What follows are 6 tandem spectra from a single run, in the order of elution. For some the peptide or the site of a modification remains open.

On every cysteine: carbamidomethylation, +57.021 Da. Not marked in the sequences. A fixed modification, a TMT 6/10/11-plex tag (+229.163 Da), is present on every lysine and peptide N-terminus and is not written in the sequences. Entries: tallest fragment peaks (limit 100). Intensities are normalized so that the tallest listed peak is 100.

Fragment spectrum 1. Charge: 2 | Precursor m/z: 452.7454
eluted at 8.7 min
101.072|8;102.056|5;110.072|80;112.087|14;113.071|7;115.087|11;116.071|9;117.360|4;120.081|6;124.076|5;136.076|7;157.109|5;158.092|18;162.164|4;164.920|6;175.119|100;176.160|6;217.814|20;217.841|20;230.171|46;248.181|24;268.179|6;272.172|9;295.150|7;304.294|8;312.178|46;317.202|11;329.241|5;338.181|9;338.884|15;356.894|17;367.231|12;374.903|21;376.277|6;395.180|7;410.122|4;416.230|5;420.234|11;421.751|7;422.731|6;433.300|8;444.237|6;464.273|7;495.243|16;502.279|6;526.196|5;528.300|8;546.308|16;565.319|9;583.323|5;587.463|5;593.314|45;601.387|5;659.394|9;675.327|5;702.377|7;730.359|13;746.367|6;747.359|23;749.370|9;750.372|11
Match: unidentified
Precursor neutral mass: 903.476 Da

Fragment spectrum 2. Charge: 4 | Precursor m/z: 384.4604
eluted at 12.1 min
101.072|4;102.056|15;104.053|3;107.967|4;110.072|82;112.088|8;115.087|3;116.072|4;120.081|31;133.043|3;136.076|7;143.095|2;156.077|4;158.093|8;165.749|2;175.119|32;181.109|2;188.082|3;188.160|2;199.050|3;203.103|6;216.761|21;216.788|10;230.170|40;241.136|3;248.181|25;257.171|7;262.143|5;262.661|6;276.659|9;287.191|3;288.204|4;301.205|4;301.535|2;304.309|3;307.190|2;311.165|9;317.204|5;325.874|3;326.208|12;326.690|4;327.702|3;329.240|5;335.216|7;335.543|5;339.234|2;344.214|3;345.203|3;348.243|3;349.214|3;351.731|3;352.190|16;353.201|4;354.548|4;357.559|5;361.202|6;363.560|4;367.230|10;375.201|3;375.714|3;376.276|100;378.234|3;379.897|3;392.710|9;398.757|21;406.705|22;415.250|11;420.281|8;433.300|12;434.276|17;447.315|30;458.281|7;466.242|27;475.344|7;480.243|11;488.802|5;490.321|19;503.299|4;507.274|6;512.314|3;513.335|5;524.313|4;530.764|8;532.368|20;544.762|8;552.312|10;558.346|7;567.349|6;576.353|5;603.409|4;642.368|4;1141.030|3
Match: HRECFEAK
Match confidence: fairly confident
Precursor error: -0.2 ppm
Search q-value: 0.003
Precursor neutral mass: 1533.812 Da
Stretches of unproven order: R2-E3
Peak annotations:
102.056: E immonium
110.072: H immonium
112.088: R-NH3 immonium
120.081: F immonium
133.043: C(cam) immonium
230.170: cleaved tag
326.690: b3 2+
339.234: a1
367.230: b1
376.276: y1
406.705: b4 2+
447.315: y2
480.243: b5 2+
544.762: b6 2+
558.346: y3-H2O
576.353: y3

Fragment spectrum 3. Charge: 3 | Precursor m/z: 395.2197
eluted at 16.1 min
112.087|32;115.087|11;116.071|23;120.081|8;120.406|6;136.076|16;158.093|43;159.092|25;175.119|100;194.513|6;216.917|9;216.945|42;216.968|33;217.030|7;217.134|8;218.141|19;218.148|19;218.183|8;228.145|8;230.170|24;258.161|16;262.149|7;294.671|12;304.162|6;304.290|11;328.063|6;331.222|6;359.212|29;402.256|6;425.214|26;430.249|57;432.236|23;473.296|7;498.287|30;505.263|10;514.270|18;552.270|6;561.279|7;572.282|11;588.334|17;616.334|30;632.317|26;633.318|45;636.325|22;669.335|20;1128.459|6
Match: ERPFYSR
Match confidence: fairly confident
Precursor error: +2.0 ppm
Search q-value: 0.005
Precursor neutral mass: 1182.637 Da
Stretches of unproven order: none
Peak annotations:
112.087: R-NH3 immonium
120.081: F immonium
136.076: Y immonium
158.093: y1-NH3
175.119: y1
230.170: cleaved tag
258.161: b2 2+
262.149: y2
331.222: a1
359.212: b1
425.214: y3
498.287: b2-NH3
505.263: b6 2+
572.282: y4
669.335: y5

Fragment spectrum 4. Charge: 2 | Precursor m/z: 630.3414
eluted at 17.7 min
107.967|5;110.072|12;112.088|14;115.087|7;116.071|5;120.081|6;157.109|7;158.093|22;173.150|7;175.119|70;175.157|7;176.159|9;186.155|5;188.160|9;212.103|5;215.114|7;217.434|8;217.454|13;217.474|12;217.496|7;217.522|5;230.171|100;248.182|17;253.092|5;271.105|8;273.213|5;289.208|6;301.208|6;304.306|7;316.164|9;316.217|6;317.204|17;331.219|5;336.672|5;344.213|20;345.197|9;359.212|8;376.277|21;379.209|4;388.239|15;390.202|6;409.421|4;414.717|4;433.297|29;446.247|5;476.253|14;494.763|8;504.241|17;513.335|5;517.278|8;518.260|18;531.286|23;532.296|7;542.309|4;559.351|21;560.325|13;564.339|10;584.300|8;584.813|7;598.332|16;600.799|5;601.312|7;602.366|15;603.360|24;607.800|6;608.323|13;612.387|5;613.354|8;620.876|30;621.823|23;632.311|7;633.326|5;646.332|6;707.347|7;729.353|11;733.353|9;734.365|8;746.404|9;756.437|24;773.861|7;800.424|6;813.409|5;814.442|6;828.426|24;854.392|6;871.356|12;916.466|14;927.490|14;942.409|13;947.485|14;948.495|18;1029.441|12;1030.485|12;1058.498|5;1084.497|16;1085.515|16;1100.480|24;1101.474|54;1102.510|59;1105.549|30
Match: NCPAGVVTGR
Match confidence: leaning
Precursor neutral mass: 1258.668 Da
Peak annotations:
112.088: R-NH3 immonium
157.109: y1-H2O
158.093: y1-NH3
175.119: y1
215.114: y2-NH3
230.171: cleaved tag
316.164: y3-NH3
316.217: a1
344.213: b1
476.253: a2
504.241: b2
621.823: parent-NH3 2+
729.353: b5
756.437: y8
800.424: a6
828.426: b6
916.466: y9
927.490: b7

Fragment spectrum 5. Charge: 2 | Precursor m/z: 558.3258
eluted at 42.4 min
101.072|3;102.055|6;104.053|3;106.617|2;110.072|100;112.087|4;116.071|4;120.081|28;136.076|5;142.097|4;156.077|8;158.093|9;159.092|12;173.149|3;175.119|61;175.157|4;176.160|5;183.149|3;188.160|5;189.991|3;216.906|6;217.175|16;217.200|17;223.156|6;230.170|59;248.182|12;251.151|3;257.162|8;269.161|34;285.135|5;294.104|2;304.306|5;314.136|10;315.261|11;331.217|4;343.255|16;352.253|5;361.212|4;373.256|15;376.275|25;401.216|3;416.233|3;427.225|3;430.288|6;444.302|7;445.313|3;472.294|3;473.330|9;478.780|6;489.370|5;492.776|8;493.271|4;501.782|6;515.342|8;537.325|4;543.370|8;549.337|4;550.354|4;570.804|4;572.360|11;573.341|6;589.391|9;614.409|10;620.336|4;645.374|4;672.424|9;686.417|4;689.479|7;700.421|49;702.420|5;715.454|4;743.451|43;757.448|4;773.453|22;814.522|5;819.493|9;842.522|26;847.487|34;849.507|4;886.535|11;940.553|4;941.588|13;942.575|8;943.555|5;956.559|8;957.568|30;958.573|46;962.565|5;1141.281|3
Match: TLAGQFHI
Match confidence: leaning
Precursor neutral mass: 1114.637 Da
Peak annotations:
101.072: Q immonium
110.072: H immonium
120.081: F immonium
230.170: cleaved tag
251.151: y2-H2O
269.161: y2
331.217: b1
416.233: y3
444.302: b2
492.776: b7 2+
515.342: b3
572.360: b4
672.424: a5
700.421: b5
819.493: a6
847.487: b6

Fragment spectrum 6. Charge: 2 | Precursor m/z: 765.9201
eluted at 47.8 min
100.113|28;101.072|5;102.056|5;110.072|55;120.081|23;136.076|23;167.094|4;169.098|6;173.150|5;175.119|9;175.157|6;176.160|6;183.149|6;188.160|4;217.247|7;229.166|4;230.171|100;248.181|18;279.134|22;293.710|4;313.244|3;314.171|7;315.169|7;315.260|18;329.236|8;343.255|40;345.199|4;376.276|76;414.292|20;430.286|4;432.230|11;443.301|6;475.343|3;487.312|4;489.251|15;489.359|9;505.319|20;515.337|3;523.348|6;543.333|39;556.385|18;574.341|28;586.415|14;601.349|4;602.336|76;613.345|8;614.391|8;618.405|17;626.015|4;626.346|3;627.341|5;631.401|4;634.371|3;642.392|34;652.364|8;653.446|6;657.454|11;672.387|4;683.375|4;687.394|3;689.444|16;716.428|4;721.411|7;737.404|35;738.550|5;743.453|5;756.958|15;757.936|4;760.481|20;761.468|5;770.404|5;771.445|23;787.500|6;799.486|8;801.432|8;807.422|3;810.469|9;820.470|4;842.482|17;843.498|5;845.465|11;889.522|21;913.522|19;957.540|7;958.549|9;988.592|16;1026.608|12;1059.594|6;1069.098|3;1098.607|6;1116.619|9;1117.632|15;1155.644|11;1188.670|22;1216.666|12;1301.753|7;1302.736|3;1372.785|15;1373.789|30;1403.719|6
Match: unassigned
Precursor neutral mass: 1529.826 Da
A peptide near this m/z would explain some peaks: LAEVEAALEK [z=2] - y1 376.276, b2 414.292, y2 505.319, b3 543.333, y3 618.405, y4 689.444, y5 760.481, b5 771.445, b6 842.482, y6 889.522, b7 913.522, y7 988.592, b8 1026.608, y8 1117.632, b9 1155.644, y9 1188.670

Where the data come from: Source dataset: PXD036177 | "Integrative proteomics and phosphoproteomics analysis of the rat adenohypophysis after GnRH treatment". Sample organism: Rattus norvegicus. The study asks how gonadotropin-releasing hormone (GnRH) stimulation changes protein abundance and protein phosphorylation in the rat adenohypophysis, in relation to FSH synthesis and secretion. Male rats received a GnRH analog (gonadorelin) or served as negative controls, three pooled replicates per group. Samples were TMT-labelled, combined, fractionated by high-pH HPLC and analysed for the proteome and an IMAC-enriched phosphoproteome. Sample conditions: material: adenohypophysis; multiplexed conditions: negative control and GnRH (gonadorelin) treated. Protein digestion was performed with trypsin. Fragment spectra were generated by HCD and measured on Q Exactive HF.